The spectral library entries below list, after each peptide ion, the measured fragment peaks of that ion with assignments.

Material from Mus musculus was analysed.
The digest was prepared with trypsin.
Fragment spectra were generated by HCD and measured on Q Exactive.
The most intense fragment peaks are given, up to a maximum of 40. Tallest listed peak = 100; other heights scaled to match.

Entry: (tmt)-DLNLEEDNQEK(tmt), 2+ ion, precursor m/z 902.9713
1296.600  4.64%
1181.572  10.89%
1085.546  4.41%
1058.520  11.33% "b7"
1018.514  4.25%
991.488  4.21% "y6"
969.510  8.64%
943.496  4.46% "b6"
894.456  10.53% "prec-NH3++"
889.472  13.49%
857.426  8.86%
856.423  4.27%
814.451  15.47% "b5"
773.386  13.90%
747.418  15.60% "y4"
731.402  10.17%
685.406  9.69% "b4"
657.413  11.38% "a4"
644.343  9.08%
633.376  9.13% "y3"
572.323  30.71% "b3"
515.302  5.05%
505.318  21.66% "y2"
487.308  9.13% "y2-H2O"
458.281  12.68% "b2"
430.286  13.78% "a2"
376.275  82.03% "y1"
364.125  4.57%
345.197  54.44% "b1"
274.187  15.48%
273.211  15.94%
253.093  8.68%
249.098  11.11%
230.170  100.00% "tag ion"
188.159  10.05%
176.160  7.95%
175.119  30.40%
158.092  4.72%
136.076  7.64%
110.072  36.72%
Confidence: very high

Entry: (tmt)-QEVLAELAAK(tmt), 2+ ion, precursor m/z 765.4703
1374.815  12.19%
1372.806  12.41%
1172.710  6.03% "y9"
1155.669  3.76%
1083.626  11.22% "b8"
1043.671  8.51% "y8"
1012.589  16.91% "b7"
944.599  19.46% "y7"
899.504  38.26% "b6"
871.512  5.32% "a6"
831.515  20.24% "y6"
770.462  22.79% "b5"
760.477  14.09% "y5"
756.961  3.60% "prec-NH3++"
742.468  5.16% "y5-H2O"
699.425  41.19% "b4"
671.430  4.33% "a4"
638.407  3.88%
631.434  24.10% "y4"
586.341  56.49% "b3"
581.867  14.18%
558.345  13.60% "a3"
546.349  5.15%
518.351  31.05% "y3"
487.272  84.08% "b2"
459.277  24.07% "a2"
447.313  38.75% "y2"
440.270  5.18%
376.276  49.56% "y1"
358.229  41.55% "b1"
330.234  24.55% "a1"
247.197  10.20%
230.171  100.00% "tag ion"
188.160  9.58%
186.153  5.65%
176.160  9.81%
175.157  4.80%
173.150  6.12%
136.076  5.22%
110.072  11.05%
Confidence: very high

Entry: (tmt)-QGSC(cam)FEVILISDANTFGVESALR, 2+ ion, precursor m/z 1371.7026
1366.658  13.43% "y13"
1265.662  7.40%
1263.661  5.88% "b9"
1164.603  35.55% "y11"
1150.576  18.66% "b8"
1038.498  36.35%
1037.498  24.56% "b7"
1032.557  5.95%
1009.500  5.32% "a7"
938.424  57.86% "b6"
910.429  13.15% "a6"
809.379  13.81% "b5"
795.474  5.57%
781.388  16.39% "a5"
741.470  7.26%
732.417  6.46%
731.404  7.57% "y7"
670.435  13.50%
662.313  24.35% "b4"
634.317  15.39% "a4"
571.365  7.89%
502.282  22.57% "b3"
474.288  7.51% "a3"
458.282  16.02%
453.144  16.48%
446.273  27.22% "y4"
433.297  13.07%
415.250  16.43% "b2"
376.275  23.39%
358.229  43.85% "b1"
330.234  24.27% "a1"
271.177  5.96% "y2-NH3"
247.197  15.42%
241.065  6.41%
230.170  100.00% "tag ion"
188.160  7.51%
175.157  6.99%
175.119  36.01% "y1"
158.092  5.58% "y1-NH3"
120.081  28.74% "imm. F"
Confidence: very high

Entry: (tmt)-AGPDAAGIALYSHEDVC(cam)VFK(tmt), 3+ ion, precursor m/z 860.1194
1316.706  6.38% "b12"
1229.675  9.79% "b11"
1125.583  15.43% "y7"
1066.612  22.29% "b10"
996.540  24.18% "y6"
953.527  45.70% "b9"
882.492  34.69% "b8"
881.513  23.19% "y5"
854.495  11.32% "a8"
849.422  13.89% "b15++"
782.444  36.38% "y4"
769.405  85.25% "b7"
712.384  17.96% "b6"
641.346  21.77% "b5"
622.414  23.01% "y3"
603.404  6.47%
570.310  57.42% "b4"
523.345  54.54% "y2"
477.267  21.01%
469.169  11.25% "internal-SHED"
441.749  24.37%
397.722  8.97%
385.206  12.60%
382.136  10.75% "internal-HED"
376.276  57.76% "y1"
364.126  7.46% "internal-HED-H2O"
358.229  12.46% "b2"
356.696  8.92%
329.239  7.37%
301.208  15.22% "b1"
273.213  8.05% "a1"
267.109  9.97% "internal-HE"
230.171  100.00% "tag ion"
225.099  18.57% "internal-SH"
197.104  6.27% "internal-SH-CO"
188.160  6.46%
136.076  27.22% "imm. Y"
133.043  8.25% "imm. C(cam)"
120.081  15.36% "imm. F"
110.072  61.57% "imm. H"
Confidence: very high